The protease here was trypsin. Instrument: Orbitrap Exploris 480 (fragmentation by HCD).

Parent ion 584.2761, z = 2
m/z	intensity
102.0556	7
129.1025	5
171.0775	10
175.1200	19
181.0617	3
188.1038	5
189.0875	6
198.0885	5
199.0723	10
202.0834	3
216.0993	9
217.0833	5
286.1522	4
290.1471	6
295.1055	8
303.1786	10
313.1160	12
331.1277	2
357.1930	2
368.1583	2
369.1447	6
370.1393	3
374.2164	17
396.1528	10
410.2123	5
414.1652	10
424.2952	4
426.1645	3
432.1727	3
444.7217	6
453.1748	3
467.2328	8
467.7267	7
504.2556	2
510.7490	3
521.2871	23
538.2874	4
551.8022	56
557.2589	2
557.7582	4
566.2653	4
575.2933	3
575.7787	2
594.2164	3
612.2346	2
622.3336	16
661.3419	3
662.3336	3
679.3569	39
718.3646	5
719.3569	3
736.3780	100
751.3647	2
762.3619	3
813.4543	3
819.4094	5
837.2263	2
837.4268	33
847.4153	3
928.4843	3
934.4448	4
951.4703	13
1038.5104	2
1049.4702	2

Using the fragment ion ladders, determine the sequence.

The precursor ion (m/z 584.2761, charge 2+) has a neutral mass of 1166.538 Da.

The y ladder begins at 19.018 (water plus a proton) and is read from the C-terminus:
y1 175.1200: +156.1022 = R
y2 303.1786: +128.0586 = Q
y3 374.2164: +71.0378 = A
y4 521.2871: +147.0707 = F
y5 622.3336: +101.0465 = T
y6 679.3569: +57.0233 = G
y7 736.3780: +57.0211 = G
y8 837.4268: +101.0488 = T
y9 951.4703: +114.0435 = N
y10 1038.5104: +87.0401 = S
Between the last y ion and the whole peptide (MH+): 129.03 = E

Starting from a proton (1.007), the b series reads from the N-terminus:
b2 217.0833: +216.0760 = tentatively C + L/I, or D + T, or E + S, order unknown
b3 331.1277: +114.0444 = N
b4 432.1727: +101.0450 = T

Match = ESNTGGTFAQR, mass (calc.) = 1166.532 Da.

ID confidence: confident, 99%
Assigned peaks:
a_1 102.0556
y_1 175.1200
internal-NT-CO 188.1038
a_2 189.0875
internal-NT-H2O 198.0885
b_2-H2O 199.0723
internal-SN 202.0834
internal-NT 216.0993
b_2 217.0833
y_2-NH3 286.1522
y_2 303.1786
b_3-H2O 313.1160
b_3 331.1277
y_3-NH3 357.1930
y_3 374.2164
y_8-H2O 2+ 410.2123
b_4-H2O 414.1652
b_4 432.1727
y_9-H2O 2+ 467.2328
y_9-NH3 2+ 467.7267
y_4-NH3 504.2556
y_10-H2O 2+ 510.7490
y_4 521.2871
y_5 622.3336
y_6-H2O 661.3419
y_6-NH3 662.3336
y_6 679.3569
y_7-H2O 718.3646
y_7-NH3 719.3569
y_7 736.3780
y_8-H2O 819.4094
y_8 837.4268
y_9-NH3 934.4448
y_9 951.4703
y_10 1038.5104